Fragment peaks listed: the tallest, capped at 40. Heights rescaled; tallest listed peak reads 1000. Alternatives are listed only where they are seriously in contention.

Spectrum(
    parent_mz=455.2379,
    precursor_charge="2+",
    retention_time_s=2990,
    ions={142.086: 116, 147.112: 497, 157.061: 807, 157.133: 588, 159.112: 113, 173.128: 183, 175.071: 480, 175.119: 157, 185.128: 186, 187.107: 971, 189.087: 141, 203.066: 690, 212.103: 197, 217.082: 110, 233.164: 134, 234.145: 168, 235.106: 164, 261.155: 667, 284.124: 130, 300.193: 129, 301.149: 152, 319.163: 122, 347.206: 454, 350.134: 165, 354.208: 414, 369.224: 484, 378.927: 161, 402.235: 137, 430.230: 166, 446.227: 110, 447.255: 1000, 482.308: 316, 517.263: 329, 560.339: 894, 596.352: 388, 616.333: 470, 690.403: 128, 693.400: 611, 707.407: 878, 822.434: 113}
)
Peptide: SDFLK(+58.01)NK
Confidence: favoured, 65%
Could also be: SDFLKNK(+58.01) - outside chance, 5%
Localization is not certain.
Observed mass: 908.461 Da
Peak assignments for the first candidate:
  147.11 y1
  175.07 a2
  203.07 b2
  261.16 y2
  300.19 int. LK(+58.01)
  301.15 int. K(+58.01)N
  350.13 b3
  354.21 y5(2+)
  430.23 y3-NH3
  446.23 prec-H2O(2+)
  447.26 y3
  560.34 y4
  707.41 y5
  822.43 y6

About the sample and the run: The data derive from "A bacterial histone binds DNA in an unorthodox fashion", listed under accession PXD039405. The sample: organism: Bdellovibrio bacteriovorus; material: cells; extract: whole cell extract; method: Q Exactive, HCD, 120 min gradient. The proteins were cleaved with trypsin. Fragmentation was carried out by HCD.